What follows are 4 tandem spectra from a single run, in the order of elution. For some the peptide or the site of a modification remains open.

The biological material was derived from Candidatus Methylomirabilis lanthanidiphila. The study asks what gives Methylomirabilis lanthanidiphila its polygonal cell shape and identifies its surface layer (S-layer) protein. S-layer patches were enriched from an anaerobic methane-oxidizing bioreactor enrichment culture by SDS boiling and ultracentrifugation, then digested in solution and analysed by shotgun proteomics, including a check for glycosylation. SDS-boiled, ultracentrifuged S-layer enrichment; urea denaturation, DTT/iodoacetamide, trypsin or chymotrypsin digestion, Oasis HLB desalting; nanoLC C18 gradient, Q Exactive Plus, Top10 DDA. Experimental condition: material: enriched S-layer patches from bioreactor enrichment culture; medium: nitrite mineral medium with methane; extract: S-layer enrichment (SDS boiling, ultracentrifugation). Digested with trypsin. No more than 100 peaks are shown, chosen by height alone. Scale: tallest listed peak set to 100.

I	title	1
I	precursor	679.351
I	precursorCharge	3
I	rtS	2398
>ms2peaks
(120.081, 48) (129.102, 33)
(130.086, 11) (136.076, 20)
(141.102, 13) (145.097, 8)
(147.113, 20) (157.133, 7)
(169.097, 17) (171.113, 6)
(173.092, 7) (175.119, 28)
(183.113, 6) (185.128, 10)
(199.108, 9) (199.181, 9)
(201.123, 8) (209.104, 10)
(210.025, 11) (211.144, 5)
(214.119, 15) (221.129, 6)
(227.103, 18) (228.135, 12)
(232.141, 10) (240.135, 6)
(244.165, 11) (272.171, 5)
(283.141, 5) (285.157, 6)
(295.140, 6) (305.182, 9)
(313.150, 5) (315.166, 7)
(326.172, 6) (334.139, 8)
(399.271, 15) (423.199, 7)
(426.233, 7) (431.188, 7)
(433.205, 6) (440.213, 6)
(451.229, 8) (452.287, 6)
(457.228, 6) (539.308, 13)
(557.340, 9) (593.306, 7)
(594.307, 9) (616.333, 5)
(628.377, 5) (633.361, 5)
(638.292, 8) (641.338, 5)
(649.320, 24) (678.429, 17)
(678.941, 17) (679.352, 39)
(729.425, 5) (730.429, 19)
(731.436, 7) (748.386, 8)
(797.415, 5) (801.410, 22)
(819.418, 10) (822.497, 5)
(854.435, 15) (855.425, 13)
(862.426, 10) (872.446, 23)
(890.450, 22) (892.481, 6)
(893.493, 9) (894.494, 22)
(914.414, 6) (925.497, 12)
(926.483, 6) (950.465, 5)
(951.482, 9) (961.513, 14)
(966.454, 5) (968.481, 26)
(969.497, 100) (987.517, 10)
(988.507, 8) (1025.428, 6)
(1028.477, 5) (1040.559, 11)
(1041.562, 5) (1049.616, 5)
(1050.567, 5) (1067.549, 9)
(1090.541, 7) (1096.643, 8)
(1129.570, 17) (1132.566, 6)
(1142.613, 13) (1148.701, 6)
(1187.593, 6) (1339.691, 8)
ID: unknown

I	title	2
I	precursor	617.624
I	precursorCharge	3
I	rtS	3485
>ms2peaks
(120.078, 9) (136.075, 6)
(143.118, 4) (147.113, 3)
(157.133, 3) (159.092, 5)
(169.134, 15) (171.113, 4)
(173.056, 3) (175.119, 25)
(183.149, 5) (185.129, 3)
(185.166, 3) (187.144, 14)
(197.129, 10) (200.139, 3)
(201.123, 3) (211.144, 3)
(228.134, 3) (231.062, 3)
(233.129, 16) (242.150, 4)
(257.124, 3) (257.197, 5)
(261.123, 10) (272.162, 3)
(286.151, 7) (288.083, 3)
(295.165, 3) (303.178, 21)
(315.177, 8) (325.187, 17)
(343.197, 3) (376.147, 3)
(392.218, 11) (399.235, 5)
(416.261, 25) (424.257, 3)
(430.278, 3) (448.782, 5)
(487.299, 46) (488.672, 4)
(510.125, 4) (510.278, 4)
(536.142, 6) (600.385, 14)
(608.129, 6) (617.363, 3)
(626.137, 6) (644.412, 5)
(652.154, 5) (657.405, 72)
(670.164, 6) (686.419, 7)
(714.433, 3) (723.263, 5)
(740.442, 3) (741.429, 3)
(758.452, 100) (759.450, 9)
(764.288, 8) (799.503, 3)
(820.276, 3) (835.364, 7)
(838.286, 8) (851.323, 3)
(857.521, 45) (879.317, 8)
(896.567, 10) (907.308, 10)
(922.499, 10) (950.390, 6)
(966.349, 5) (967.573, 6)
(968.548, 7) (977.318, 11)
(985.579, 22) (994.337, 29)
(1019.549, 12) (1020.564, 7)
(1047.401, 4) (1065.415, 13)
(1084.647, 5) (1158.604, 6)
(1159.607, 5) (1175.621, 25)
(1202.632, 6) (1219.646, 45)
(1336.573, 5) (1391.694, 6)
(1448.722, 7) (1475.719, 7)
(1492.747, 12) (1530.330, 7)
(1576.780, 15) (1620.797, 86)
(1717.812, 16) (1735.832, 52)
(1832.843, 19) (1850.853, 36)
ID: DDGATGDPVQVTGLALGAR + a calcium ion in place of two protons (+37.947 Da) (site open)
P(correct): 90%
Assignments: 758.452 -> y8, 1620.797 -> y17, 657.405 -> y7, 1735.832 -> y18, 487.299 -> y5, 857.521 -> y9, 1850.853 -> p, 994.337 -> b10, 416.261 -> y4, 175.119 -> y1, 985.579 -> y10, 303.178 -> y3, 325.187 -> internal-PVQ, 1717.812 -> y18-18, 169.134 -> internal-PV-28, 600.385 -> y6, 1492.747 -> y15, 977.318 -> b10-17, 197.129 -> internal-PV, 759.450 -> y8 M+1, 286.151 -> y3-17, 1475.719 -> y15-17, 968.548 -> y10-17, 670.164 -> b7, 1391.694 -> y14, 967.573 -> y10-18, 966.349 -> a10, 652.154 -> b7-18, 1084.647 -> y11, 399.235 -> y4-17, 242.150 -> internal-GLA, 143.118 -> internal-GL-28, 171.113 -> internal-GL, 228.134 -> internal-VQ, 200.139 -> internal-VQ-28, 173.056 -> internal-DG, 185.129 -> internal-LA, 157.133 -> internal-LA-28, 343.197 -> internal-TGLA, 740.442 -> y8-18, 288.083 -> b3, 741.429 -> y8-17, 231.062 -> b2, 272.162 -> internal-TGL, 201.123 -> internal-VT, 424.257 -> internal-PVQV

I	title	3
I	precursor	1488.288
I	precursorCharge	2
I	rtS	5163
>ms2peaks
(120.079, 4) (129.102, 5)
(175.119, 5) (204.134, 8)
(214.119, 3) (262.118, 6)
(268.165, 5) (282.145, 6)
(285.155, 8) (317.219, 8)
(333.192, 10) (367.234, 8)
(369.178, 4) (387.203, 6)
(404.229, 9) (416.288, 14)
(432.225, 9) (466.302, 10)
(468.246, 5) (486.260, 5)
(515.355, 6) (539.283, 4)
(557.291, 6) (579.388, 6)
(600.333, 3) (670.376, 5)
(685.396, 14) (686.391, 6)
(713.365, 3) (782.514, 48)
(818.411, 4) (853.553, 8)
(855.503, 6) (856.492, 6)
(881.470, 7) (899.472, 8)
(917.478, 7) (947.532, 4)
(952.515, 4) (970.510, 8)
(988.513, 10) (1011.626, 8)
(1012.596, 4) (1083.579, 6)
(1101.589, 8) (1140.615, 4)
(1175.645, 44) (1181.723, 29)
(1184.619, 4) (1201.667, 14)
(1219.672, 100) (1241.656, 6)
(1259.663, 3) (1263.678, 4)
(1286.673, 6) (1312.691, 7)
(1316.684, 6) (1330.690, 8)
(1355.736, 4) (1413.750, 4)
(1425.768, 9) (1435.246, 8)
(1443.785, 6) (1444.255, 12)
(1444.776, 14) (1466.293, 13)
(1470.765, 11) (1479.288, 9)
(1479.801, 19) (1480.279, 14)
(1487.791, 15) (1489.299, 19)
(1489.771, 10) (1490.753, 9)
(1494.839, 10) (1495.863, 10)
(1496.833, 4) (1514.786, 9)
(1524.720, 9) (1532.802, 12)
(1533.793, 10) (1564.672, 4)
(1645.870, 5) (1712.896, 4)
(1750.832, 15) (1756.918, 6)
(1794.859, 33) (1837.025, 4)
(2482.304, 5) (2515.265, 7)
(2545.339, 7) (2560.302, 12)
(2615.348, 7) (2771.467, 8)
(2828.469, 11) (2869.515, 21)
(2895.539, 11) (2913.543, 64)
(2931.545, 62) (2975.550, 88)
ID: FGGVAPTTSVALGTALPTDGIGTAPGLVVIGK + a calcium ion in place of two protons (+37.947 Da) (site open)
P(correct): 90%
Assignments: 782.514 -> y8, 1794.859 -> b19, 1181.723 -> y13, 1479.801 -> p-18^2 M+1, 416.288 -> y4, 2560.302 -> b28, 1532.802 -> y16, 1533.793 -> y16 M+1, 466.302 -> internal-PGLVV, 988.513 -> b11, 432.225 -> b5, 404.229 -> a5, 1479.288 -> p-18^2, 1514.786 -> y16-18, 1425.768 -> b16-18, 204.134 -> y2, 970.510 -> b11-18, 899.472 -> b10-18, 853.553 -> y9, 1011.626 -> y11, 1101.589 -> b12, 317.219 -> y3, 2771.467 -> y30, 1330.690 -> b15, 285.155 -> internal-GGVA, 367.234 -> internal-PGLV, 917.478 -> b10, 1312.691 -> b15-18, 1316.684 -> y14-18, 579.388 -> internal-PGLVVI, 1083.579 -> b12-18, 557.291 -> internal-PTTSVA, 1443.785 -> b16, 262.118 -> b3, 515.355 -> y5, 1241.656 -> b14-18, 268.165 -> internal-VAP, 129.102 -> y1-18, 1645.870 -> y17, 1140.615 -> b13-18, 1263.678 -> y27-18^2, 120.079 -> immonium F, 818.411 -> b9, 1259.663 -> b14, 214.119 -> internal-GGV, 713.365 -> b8-18

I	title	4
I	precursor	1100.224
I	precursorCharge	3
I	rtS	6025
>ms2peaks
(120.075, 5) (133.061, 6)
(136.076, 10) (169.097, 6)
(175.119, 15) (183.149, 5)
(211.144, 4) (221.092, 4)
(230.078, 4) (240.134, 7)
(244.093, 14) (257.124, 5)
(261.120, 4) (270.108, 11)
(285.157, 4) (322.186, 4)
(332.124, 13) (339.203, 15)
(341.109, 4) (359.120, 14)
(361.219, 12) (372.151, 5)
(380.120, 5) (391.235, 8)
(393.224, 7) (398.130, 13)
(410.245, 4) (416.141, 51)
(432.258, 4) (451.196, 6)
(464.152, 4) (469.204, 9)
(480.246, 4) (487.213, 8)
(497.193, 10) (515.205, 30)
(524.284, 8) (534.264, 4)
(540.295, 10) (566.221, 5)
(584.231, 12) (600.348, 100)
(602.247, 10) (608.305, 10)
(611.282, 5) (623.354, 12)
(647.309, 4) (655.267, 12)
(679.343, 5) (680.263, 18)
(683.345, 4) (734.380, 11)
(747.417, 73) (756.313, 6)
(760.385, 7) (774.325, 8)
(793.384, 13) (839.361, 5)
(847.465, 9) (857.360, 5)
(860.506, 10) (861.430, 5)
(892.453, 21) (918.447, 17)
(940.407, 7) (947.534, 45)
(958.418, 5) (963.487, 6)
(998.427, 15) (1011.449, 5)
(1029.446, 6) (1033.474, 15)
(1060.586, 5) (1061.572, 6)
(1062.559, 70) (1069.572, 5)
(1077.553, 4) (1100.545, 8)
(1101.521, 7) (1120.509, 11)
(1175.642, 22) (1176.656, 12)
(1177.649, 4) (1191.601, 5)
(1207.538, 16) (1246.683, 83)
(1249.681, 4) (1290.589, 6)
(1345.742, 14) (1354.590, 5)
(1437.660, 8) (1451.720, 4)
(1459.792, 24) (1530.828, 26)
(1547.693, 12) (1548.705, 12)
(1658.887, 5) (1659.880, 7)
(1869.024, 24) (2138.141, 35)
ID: [Formyl]-SADGGVSATTTANPGDPLQANVAIDSLFPAASVR
P(correct): 50%
Close rivals: S[Formyl]ADGGVSATTTANPGDPLQANVAIDSLFPAASVR 35%
These differ only in where the modification sits.
Assignments, assuming the first: 600.348 -> y6, 1246.683 -> y12, 747.417 -> y7, 1062.559 -> y10, 416.141 -> b5, 947.534 -> y9, 2138.141 -> y21, 515.205 -> b6, 1530.828 -> y15, 1459.792 -> y14, 1869.024 -> y18, 1175.642 -> y11, 175.119 -> y1, 339.203 -> internal-PLQ, 359.120 -> b4, 1345.742 -> y13, 244.093 -> internal-ADG, 398.130 -> b5-18, 584.231 -> b7-18, 655.267 -> b8-18, 361.219 -> y3, 623.354 -> internal-PLQANV, 270.108 -> internal-PGD, 608.305 -> internal-PGDPLQ, 602.247 -> b7, 860.506 -> y8, 774.325 -> b9, 524.284 -> internal-PLQAN, 487.213 -> a6, 1659.880 -> y16 M+1, 240.134 -> internal-PAA, 1029.446 -> b12-18, 169.097 -> internal-PA, 756.313 -> b9-18, 958.418 -> b11-18, 183.149 -> internal-PL-28, 857.360 -> b10-18, 1658.887 -> y16, 1069.572 -> y21^2, 211.144 -> internal-PL, 285.157 -> internal-ANV, 341.109 -> b4-18, 432.258 -> y4, 480.246 -> internal-PGDPL, 230.078 -> internal-DGG